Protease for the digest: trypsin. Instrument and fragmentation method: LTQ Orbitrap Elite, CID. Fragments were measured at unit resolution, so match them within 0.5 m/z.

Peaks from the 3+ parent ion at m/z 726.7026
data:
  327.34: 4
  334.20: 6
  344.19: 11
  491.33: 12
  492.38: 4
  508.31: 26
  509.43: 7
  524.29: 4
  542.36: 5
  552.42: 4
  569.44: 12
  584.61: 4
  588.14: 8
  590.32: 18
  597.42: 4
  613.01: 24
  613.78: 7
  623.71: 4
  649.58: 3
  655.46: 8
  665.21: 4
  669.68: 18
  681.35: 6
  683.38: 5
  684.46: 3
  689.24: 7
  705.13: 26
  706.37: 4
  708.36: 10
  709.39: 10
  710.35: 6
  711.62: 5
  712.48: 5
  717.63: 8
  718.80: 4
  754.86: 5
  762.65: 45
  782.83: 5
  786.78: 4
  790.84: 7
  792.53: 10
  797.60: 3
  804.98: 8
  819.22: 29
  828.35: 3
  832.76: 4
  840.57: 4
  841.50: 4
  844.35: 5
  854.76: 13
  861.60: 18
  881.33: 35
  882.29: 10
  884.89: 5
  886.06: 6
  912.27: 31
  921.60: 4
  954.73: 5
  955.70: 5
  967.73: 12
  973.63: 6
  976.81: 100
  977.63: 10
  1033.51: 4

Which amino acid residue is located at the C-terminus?
Arginine (R)

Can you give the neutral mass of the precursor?
From (m/z − 1.00728) × 3 we get 2177.086 Da.

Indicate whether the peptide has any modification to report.
No, none.

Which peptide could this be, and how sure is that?
LLEDALDALSPWGAEGDHLR
Probability: 99%
Competing matches: none close

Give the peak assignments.
976.81: y18++
762.65: y14++
912.27: y17++
819.22: y15++
705.13: y13++
613.01: y11++
669.68: y12++
854.76: y16++
569.44: y10++
709.39: y6-NH3
708.36: y6-H2O
655.46: b6
542.36: b5
524.29: b5-H2O
597.42: y5

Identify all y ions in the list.
y5, y10, y11, y12, y13, y14, y15, y16, y17 and y18.

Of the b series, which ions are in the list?
b5 and b6.